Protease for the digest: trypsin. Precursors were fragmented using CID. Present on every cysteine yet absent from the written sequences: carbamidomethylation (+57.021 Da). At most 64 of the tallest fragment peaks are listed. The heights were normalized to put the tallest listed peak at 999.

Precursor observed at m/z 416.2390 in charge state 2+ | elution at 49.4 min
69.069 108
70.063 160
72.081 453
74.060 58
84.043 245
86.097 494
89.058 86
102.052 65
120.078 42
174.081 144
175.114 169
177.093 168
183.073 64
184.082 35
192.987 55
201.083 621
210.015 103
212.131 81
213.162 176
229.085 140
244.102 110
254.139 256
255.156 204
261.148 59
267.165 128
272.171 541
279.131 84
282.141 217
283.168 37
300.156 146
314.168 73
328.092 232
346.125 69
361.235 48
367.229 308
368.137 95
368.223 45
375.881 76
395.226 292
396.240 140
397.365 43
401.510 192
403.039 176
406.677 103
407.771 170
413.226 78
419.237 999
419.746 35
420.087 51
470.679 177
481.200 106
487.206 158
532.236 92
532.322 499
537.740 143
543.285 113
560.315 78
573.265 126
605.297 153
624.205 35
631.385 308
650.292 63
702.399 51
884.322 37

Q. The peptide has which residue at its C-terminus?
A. That is arginine (R).

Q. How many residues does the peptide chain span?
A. Its length is 7 residues.

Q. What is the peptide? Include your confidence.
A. EAVLFPR, 95%

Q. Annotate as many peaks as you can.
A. 419.237 (y3), 272.171 (y2), 532.322 (y4), 86.097 (immonium L/I), 72.081 (immonium V), 631.385 (y5), 395.226 (b4-18), 84.043 (immonium E-18), 282.141 (b3-18), 70.063 (immonium P), 300.156 (b3), 560.315 (b5), 183.073 (b2-18)